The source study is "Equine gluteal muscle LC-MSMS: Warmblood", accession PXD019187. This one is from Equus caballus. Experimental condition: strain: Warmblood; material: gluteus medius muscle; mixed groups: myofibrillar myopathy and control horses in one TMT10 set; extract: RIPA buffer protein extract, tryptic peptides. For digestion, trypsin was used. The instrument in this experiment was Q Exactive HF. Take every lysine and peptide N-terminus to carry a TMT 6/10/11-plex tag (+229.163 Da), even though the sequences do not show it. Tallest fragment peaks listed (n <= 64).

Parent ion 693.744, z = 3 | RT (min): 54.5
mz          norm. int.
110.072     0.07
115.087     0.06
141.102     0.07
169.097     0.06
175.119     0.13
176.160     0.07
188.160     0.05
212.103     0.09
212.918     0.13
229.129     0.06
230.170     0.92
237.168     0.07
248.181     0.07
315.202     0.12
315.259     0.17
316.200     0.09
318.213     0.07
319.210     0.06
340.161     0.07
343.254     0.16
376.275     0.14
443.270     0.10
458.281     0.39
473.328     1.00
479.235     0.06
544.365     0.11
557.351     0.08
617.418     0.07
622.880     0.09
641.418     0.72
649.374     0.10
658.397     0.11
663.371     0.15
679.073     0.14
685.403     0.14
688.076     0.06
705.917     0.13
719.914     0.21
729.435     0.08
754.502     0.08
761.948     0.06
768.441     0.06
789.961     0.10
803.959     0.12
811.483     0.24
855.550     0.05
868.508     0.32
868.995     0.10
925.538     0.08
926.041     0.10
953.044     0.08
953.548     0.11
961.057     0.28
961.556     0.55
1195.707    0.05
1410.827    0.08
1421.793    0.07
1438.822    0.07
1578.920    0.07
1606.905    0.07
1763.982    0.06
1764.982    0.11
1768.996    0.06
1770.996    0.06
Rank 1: LDVTARPNQTLPAPK
Est. probability: 0.99
Modified residues: only the fixed ones
Elemental formula: C87[13C]8H161N23[15N]2O26
Theoretical neutral mass: 2078.2254 Da
Matched intensity: 65%
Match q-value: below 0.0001
Species: Equus caballus
Order taken from the database: P7-Q9
Assigned peaks: int. PA-CO at 141.102, int. PA at 169.097, int. PN at 212.103, tag ion at 230.170, y2(2+) at 237.168, a1 at 315.259, int. PNQ at 340.161, b1 at 343.254, y1 at 376.275, b6(2+) at 443.270, b2 at 458.281, y2 at 473.328, y3 at 544.365, b3 at 557.351, y4 at 641.418, b4 at 658.397, b10(2+) at 663.371, precursor-NH3(3+) at 688.076, b11(2+) at 719.914, b5 at 729.435, y5 at 754.502, y12(2+) at 761.948, b12(2+) at 768.441, b13(2+) at 803.959, y13(2+) at 811.483, y6 at 855.550, b6-NH3 at 868.508, y14(2+) at 868.995, a11 at 1410.827, b11-NH3 at 1421.793, b11 at 1438.822, a13 at 1578.920, b13 at 1606.905